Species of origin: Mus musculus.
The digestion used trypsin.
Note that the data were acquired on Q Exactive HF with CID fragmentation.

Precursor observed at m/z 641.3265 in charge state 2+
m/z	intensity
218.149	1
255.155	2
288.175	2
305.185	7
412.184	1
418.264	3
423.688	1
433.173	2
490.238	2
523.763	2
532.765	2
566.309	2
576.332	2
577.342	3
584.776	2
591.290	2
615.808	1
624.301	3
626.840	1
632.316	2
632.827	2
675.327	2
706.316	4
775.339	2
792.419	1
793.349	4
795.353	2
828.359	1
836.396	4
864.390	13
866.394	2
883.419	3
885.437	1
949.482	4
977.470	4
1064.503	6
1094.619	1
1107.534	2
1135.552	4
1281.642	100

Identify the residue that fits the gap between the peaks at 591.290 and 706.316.
A difference of 115.026 is observed; it matches aspartate (D), residue mass 115.027.

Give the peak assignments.
218.149 -> y2, 305.185 -> y3, 418.264 -> y4, 576.332 -> y6, 792.419 -> y8, 490.238 -> b4, 591.290 -> b5, 706.316 -> b6, 793.349 -> b7, 864.390 -> b8, 977.470 -> b9, 1064.503 -> b10, 1135.552 -> b11, 1107.534 -> y11-H2O, 775.339 -> b7-H2O, 423.688 -> b8-H2O^2, 836.396 -> a8, 632.316 -> precursor-H2O^2, 1281.642 -> precursor

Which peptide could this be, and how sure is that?
RDAFTDSALSAK - confident

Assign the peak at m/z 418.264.
The ion y4 accounts for m/z 418.264: the last 4 residues (LSAK), charge 1+.